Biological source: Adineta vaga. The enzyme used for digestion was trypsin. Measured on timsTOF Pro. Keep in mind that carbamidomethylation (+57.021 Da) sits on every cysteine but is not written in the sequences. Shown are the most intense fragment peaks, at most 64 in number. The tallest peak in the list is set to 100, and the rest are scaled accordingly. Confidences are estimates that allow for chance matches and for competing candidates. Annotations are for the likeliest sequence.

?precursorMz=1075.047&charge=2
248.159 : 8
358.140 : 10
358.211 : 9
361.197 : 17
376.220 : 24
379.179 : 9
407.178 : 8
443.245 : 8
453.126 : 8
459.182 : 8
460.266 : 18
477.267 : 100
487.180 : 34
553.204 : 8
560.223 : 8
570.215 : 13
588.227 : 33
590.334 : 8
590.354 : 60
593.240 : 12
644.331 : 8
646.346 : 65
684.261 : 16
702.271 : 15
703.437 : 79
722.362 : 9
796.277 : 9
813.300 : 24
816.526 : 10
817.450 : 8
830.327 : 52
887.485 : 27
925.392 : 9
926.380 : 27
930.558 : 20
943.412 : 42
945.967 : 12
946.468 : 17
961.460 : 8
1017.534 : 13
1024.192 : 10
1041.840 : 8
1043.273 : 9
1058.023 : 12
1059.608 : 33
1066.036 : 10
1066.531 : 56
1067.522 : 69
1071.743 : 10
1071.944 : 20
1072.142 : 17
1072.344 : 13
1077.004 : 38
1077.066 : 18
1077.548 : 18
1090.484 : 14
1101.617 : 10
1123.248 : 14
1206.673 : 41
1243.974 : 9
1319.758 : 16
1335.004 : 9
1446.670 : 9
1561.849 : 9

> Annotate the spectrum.
248.159  y(2)
358.140  b(3)
358.211  y(3)-H2O
376.220  y(3)
459.182  a(4)
477.267  y(4)
487.180  b(4)
570.215  b(5)-H2O
588.227  b(5)
590.354  y(5)
684.261  b(6)-H2O
702.271  b(6)
703.437  y(6)
813.300  b(7)-NH3
816.526  y(7)
830.327  b(7)
887.485  y(15)-H2O 2+
925.392  b(8)-H2O
926.380  b(8)-NH3
930.558  y(8)
943.412  b(8)
1017.534  y(17) 2+
1059.608  y(9)
1066.036  precursor-H2O 2+
1066.531  precursor-NH3 2+
1090.484  b(9)
1206.673  y(10)
1319.758  y(11)
1446.670  b(12)
1561.849  y(13)

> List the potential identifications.
  DQNETNQLFENILLTQTK (confident, 99%)

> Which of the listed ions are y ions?
y2, y3, y4, y5, y6, y7, y8, y9, y10, y11, y13 and y17.